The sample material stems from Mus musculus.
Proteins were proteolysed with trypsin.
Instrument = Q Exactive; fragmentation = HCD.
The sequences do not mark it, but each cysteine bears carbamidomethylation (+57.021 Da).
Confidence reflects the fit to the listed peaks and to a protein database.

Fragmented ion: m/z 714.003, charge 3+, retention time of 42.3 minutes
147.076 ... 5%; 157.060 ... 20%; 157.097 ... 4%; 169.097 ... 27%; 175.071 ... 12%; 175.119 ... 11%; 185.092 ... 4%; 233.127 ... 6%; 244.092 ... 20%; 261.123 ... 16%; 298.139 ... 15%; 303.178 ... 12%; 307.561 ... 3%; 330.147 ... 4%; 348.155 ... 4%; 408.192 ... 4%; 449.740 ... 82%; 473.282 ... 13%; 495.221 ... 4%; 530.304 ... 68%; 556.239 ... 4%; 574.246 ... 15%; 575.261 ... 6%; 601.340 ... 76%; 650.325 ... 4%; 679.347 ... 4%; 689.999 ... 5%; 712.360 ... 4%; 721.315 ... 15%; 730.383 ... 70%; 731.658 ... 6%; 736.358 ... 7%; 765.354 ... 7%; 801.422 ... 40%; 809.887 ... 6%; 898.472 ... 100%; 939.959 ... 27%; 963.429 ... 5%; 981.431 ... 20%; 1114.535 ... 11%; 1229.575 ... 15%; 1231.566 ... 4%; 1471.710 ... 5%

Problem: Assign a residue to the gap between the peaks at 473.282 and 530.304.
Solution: Peak-to-peak difference 57.022; matches glycine (G), residue mass 57.021.

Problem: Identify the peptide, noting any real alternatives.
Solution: SSSPYFK[+114.0429]DSEPAEAGGIQR, 99%

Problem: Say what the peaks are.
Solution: y9 = 898.472; y9^2 = 449.740; y6 = 601.340; y7 = 730.383; y5 = 530.304; y8 = 801.422; y16^2 = 939.959; PA internal = 169.097; b3-18 = 244.092; b2-18 = 157.060; PY internal = 261.123; K[+114.0429]DSE internal = 574.246; EPA internal = 298.139; y12 = 1229.575; y4 = 473.282; b2 = 175.071; y2 = 303.178; y1 = 175.119; y13^2 = 736.358; PYFK[+114.0429]D internal = 765.354; PY-28 internal = 233.127; y14^2 = 809.887; a2 = 147.076; y13 = 1471.710; PYFK[+114.0429] internal = 650.325; SPY-18 internal = 330.147; SP-28 internal = 157.097; SPYF internal = 495.221; PYF internal = 408.192; SP internal = 185.092; SPY internal = 348.155

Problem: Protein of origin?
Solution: Sorting nexin-9 (Snx9, Q91VH2), residues 173 to 191.

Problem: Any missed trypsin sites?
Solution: It has none.

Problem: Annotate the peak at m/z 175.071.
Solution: Identity of m/z 175.071: b2 - the first 2 residues (SS), charge 1+.